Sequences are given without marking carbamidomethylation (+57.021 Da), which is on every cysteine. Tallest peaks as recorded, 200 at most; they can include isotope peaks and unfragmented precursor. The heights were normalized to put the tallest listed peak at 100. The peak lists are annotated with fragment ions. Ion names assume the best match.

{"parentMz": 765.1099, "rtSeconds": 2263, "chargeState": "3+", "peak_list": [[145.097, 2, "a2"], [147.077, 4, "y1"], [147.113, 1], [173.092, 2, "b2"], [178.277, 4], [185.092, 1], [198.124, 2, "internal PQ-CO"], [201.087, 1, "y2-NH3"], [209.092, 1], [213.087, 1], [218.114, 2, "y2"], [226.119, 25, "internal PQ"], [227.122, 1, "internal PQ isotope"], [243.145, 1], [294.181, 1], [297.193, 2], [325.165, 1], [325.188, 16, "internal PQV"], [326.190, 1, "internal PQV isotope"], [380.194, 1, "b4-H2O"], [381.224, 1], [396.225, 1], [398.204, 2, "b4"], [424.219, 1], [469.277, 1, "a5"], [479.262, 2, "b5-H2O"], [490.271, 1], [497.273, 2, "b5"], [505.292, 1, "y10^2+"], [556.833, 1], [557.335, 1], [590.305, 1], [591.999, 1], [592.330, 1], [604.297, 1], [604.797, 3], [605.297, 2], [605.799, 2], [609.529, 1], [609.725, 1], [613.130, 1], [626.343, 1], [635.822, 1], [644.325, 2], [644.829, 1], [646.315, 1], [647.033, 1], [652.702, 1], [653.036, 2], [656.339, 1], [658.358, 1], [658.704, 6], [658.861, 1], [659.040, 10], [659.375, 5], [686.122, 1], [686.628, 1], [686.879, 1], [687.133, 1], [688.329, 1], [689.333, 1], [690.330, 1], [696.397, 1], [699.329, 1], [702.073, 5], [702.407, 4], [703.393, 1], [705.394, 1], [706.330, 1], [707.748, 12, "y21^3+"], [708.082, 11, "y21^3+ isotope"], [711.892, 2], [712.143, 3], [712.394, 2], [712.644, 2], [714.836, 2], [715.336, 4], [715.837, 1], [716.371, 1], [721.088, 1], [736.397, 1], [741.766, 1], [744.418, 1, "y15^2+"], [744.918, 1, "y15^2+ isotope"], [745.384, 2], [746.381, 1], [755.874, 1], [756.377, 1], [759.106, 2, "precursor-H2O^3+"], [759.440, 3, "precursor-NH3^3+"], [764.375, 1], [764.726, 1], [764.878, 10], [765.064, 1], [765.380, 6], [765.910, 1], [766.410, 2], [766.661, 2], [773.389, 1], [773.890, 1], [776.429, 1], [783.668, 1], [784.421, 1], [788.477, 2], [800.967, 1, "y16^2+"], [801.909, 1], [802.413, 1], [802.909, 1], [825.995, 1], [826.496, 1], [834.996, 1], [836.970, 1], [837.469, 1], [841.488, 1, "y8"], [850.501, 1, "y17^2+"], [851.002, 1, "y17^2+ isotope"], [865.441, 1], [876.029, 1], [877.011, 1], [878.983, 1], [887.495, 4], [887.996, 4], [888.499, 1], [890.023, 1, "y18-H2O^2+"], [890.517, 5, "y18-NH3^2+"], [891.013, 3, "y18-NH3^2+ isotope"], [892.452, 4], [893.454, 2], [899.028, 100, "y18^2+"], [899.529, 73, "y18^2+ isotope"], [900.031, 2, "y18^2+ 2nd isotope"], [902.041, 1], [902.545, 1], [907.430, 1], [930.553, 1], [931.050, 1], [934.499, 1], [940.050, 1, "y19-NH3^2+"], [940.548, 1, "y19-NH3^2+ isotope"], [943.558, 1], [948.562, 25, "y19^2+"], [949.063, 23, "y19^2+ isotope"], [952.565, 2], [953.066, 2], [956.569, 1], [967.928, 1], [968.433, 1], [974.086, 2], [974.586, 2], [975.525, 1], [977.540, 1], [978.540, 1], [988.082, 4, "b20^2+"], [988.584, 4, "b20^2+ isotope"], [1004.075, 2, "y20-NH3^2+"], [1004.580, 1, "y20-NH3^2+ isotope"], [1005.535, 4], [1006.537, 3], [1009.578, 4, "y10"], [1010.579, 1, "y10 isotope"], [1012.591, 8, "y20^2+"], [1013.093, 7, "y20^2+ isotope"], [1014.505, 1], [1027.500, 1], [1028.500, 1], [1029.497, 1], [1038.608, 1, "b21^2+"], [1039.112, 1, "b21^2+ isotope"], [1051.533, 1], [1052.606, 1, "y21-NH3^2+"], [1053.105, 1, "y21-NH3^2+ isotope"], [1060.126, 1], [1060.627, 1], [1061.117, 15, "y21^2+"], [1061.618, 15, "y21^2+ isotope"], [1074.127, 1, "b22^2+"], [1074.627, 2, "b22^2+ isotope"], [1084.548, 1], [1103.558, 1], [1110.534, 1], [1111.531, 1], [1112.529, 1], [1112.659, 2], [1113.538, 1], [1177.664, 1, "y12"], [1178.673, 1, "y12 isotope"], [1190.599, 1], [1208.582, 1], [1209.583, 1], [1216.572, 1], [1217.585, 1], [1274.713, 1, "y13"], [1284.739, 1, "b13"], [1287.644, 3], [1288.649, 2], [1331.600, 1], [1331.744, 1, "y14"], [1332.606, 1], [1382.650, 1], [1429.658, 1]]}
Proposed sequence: ATPQVPVLRGPPAPAPRVAVTAQ
Assignment confidence: 99%
Other contenders: none
Modifications: none | Mass error: +0.5 ppm | Bonds covered: 15 of 22 | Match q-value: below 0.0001 | Protein: Gamma-tubulin complex component 2 (TUBGCP2, Q9BSJ2) | Protein positions: 880-902 | Protein's organism: Homo sapiens | Neutral mass: 2292.308 Da

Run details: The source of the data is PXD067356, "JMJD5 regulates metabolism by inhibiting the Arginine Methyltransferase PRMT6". Organisms in this study: Homo sapiens and Mus musculus. Sample conditions: genotype: JMJD5 wild type. Proteins were proteolysed with trypsin. Note that the data were acquired on Orbitrap Fusion Lumos with HCD fragmentation.